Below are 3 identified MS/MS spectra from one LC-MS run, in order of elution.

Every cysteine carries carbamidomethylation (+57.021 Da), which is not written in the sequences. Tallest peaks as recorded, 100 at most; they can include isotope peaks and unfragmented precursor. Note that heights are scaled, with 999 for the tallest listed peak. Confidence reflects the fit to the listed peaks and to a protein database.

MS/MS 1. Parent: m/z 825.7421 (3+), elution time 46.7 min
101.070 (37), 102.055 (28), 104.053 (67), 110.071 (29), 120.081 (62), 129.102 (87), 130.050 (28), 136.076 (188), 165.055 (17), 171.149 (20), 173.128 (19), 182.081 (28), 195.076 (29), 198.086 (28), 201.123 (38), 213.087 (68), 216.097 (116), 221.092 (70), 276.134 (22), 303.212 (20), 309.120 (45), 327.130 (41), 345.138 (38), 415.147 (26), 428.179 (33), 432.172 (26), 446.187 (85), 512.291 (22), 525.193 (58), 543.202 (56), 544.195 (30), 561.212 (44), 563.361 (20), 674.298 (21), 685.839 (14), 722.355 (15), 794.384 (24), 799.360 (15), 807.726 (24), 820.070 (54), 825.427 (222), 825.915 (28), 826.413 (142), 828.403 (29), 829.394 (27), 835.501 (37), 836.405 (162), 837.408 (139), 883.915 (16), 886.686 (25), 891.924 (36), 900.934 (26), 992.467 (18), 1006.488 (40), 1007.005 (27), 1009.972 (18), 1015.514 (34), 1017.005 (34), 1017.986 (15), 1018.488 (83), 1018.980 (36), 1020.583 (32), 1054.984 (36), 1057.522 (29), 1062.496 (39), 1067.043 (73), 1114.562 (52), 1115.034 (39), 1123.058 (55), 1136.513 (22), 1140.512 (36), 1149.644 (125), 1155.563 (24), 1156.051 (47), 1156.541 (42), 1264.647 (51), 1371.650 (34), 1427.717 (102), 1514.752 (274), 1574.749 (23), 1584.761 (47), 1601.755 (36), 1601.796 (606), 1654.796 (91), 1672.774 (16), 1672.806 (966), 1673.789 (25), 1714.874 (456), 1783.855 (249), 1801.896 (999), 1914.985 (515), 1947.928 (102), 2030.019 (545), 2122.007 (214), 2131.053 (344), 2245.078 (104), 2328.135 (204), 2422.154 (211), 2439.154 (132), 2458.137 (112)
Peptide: [Acetyl]-STNTDLSLSSYDEGQGSKFIRK
Confidence in the match: secure
Alternatives: none
Calculated mass: 2474.1925 Da
Source protein: HIG1 domain family member 1A, mitochondrial (Higd1a, Q9JLR9)
Position in protein: 2-23
Annotation: imm Q 101.070 | a1+ 102.055 | imm F 120.081 | y1-H2O+ 129.102 | b1+ 130.050 | imm Y 136.076 | int. LS-CO 173.128 | int. TN-H2O 198.086 | int. LS 201.123 | b2-H2O+ 213.087 | int. TN 216.097 | y2+ 303.212 | b3-H2O+ 327.130 | b3+ 345.138 | b4-H2O+ 428.179 | int. TNTD 432.172 | b4+ 446.187 | b5-H2O+ 543.202 | b5-NH3+ 544.195 | b5+ 561.212 | y4+ 563.361 | b6+ 674.298 | precursor-NH3+++ 820.070 | y7+ 835.501 | y18-H2O++ 1006.488 | y18-NH3++ 1007.005 | y18++ 1015.514 | y9+ 1020.583 | y19-NH3++ 1057.522 | y20-NH3++ 1114.562 | y20++ 1123.058 | y10+ 1149.644 | b21-H2O++ 1156.051 | y11+ 1264.647 | y12+ 1427.717 | y13+ 1514.752 | y14-NH3+ 1584.761 | y14+ 1601.796 | y15+ 1714.874 | y16-H2O+ 1783.855 | y16+ 1801.896 | y17+ 1914.985 | y18+ 2030.019 | y19+ 2131.053 | y20+ 2245.078 | y21-H2O+ 2328.135

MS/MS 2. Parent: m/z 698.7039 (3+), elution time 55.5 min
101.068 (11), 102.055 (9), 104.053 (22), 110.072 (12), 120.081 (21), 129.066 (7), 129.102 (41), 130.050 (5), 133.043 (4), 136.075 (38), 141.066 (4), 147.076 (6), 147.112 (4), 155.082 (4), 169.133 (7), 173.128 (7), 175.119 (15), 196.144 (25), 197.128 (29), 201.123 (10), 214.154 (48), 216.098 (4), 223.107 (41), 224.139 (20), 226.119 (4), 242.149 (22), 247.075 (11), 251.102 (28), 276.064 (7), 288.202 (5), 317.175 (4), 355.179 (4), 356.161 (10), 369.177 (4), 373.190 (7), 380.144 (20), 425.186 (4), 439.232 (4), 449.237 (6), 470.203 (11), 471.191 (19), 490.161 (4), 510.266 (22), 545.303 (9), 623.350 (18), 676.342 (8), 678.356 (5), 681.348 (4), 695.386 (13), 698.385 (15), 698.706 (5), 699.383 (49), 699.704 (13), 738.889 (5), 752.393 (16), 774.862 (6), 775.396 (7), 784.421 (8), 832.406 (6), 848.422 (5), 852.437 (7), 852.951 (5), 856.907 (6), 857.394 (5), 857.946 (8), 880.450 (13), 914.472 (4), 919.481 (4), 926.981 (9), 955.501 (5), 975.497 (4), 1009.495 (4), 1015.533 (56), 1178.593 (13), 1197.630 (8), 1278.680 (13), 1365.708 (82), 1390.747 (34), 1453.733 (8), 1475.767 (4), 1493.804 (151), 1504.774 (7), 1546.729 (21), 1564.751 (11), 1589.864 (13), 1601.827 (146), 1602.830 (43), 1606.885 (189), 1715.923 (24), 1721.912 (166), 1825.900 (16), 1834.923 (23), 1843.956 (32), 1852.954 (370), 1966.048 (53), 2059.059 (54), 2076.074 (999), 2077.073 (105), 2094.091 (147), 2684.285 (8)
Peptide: QLMDIKSRLEQEIATYR
Confidence in the match: secure
Alternatives: none
Calculated mass: 2093.0939 Da
Source protein: Keratin, type I cytoskeletal 19 (Krt19, P19001)
Position in protein: 368-384
Annotation: imm E 102.055 | imm M 104.053 | imm Y 136.075 | y1+ 175.119 | a2+ 214.154 | b2-H2O+ 224.139 | b2+ 242.149 | int. MD 247.075 | b3-H2O+ 355.179 | b3-NH3+ 356.161 | b3+ 373.190 | y3+ 439.232 | int. IATY 449.237 | b4-H2O+ 470.203 | b4-NH3+ 471.191 | y4+ 510.266 | y5+ 623.350 | precursor+++ 698.706 | y12-NH3++ 738.889 | y6+ 752.393 | y14-NH3++ 852.951 | y7+ 880.450 | y15++ 926.981 | b8-NH3+ 955.501 | y8+ 1009.495 | b10-NH3+ 1197.630 | y10+ 1278.680 | y11+ 1365.708 | b12-H2O+ 1453.733 | y12+ 1493.804 | y13-NH3+ 1589.864 | y13+ 1606.885 | y14+ 1721.912 | y15+ 1852.954 | y16+ 1966.048 | precursor+ 2094.091

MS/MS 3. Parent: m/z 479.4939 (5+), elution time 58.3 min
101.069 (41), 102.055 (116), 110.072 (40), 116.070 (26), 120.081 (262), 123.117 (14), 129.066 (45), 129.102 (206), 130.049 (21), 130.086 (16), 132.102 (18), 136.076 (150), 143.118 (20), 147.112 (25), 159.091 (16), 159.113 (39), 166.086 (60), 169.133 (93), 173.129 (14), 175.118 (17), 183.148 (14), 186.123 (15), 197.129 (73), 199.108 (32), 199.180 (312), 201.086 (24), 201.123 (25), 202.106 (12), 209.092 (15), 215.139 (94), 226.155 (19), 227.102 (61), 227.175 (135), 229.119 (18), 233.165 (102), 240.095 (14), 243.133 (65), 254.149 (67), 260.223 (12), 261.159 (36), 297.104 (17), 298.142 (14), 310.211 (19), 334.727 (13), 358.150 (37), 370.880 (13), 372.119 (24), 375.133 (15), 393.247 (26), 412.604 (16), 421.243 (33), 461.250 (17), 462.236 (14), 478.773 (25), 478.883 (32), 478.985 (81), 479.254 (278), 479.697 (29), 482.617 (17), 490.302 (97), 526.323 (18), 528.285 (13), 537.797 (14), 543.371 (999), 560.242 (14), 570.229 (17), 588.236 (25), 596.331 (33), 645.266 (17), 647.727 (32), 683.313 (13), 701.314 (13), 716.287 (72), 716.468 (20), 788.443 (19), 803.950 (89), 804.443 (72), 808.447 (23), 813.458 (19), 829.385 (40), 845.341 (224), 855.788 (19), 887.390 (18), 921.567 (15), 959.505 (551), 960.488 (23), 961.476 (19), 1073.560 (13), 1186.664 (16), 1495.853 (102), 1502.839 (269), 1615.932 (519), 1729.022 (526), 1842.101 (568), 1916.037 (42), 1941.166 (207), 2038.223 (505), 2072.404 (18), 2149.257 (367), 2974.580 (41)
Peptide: LLEPVLLLGKERFAGVDIRVR
Confidence in the match: secure
Alternatives: none
Calculated mass: 2392.4318 Da
Source protein: Small ribosomal subunit protein uS9 (Rps16, P14131)
Position in protein: 51-71
Annotation: int. AG-CO 101.069 | imm E 102.055 | imm F 120.081 | int. AG 129.066 | int. PV-CO 169.133 | y1+ 175.118 | int. GK 186.123 | int. PV 197.129 | int. EP-CO 199.108 | a2+ 199.180 | int. DI-CO 201.123 | int. EP-H2O 209.092 | int. LE-CO 215.139 | int. EP 227.102 | b2+ 227.175 | int. DI 229.119 | int. LE 243.133 | int. PVL 310.211 | y12+++ 482.617 | y4+ 543.371 | y17+++ 647.727 | y13+ 1502.839 | y14+ 1615.932 | y15+ 1729.022 | y16+ 1842.101 | y17+ 1941.166 | y18+ 2038.223 | y19-H2O+ 2149.257

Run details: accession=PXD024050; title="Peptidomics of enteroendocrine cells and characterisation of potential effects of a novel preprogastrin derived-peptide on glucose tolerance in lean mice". The material is from Mus musculus. Protease used: trypsin. For these measurements the instrument was Q Exactive.